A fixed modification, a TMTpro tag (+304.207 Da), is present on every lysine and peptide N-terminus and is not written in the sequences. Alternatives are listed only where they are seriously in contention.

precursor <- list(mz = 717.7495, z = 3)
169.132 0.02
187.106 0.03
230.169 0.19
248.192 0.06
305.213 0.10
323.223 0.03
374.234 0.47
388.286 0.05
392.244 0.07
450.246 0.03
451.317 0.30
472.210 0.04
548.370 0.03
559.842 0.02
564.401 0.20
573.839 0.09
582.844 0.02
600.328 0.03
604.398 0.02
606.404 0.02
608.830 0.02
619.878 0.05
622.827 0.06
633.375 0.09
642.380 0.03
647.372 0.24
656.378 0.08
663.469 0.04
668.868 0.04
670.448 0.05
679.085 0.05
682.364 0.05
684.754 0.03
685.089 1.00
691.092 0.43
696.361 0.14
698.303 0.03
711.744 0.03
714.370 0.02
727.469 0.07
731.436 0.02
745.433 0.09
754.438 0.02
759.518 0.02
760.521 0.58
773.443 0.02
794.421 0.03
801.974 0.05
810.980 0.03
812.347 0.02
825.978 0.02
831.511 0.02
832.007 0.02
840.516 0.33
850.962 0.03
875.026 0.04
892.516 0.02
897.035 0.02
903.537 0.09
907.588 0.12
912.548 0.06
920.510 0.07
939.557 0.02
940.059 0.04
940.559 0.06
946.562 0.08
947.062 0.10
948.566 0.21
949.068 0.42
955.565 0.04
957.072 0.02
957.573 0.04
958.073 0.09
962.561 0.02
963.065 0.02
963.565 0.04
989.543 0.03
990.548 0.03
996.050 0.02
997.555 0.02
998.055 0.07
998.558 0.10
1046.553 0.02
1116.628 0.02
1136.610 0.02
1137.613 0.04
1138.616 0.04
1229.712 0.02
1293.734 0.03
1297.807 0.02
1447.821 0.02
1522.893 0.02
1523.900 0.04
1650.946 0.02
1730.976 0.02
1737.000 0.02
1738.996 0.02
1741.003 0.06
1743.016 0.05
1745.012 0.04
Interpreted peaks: 305.21 is cleaved tag; 451.32 is y1+; 472.21 is b1+; 564.40 is y2+; 573.84 is b5-H3PO4++; 600.33 is b3-H3PO4+; 622.83 is b5++; 647.37 is b6-H3PO4++; 663.47 is y3+; 670.45 is y6++; 685.09 is prec-H3PO4+++; 696.36 is b6++; 698.30 is b3+; 711.74 is prec-H2O+++; 714.37 is b4-H3PO4+; 727.47 is y7++; 745.43 is b8-H3PO4++; 760.52 is y4+; 773.44 is int. PENK; 794.42 is b8++; 801.97 is b9-H3PO4++; 812.35 is b4+; 831.51 is y9-H2O++; 832.01 is y9-NH3++; 840.52 is y9++; 850.96 is b9++; 907.59 is y5+; 920.51 is int. PENKF; 1293.73 is b6-H3PO4+
Possible peptides:
- S[+79.9663]PENKFPVIK: 99%
Modifications: phosphorylation on S1; Molecular formula: C78[13C]21H163N16[15N]6O27P; Calculated monoisotopic mass: 2150.2322 Da; Error: -2.6 ppm; Cleavages seen: 8 of 9; Stretches of unproven order: P2-E3

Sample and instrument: The sample: fraction: 7. The protease used was trypsin. The technique used to fragment the peptides was HCD.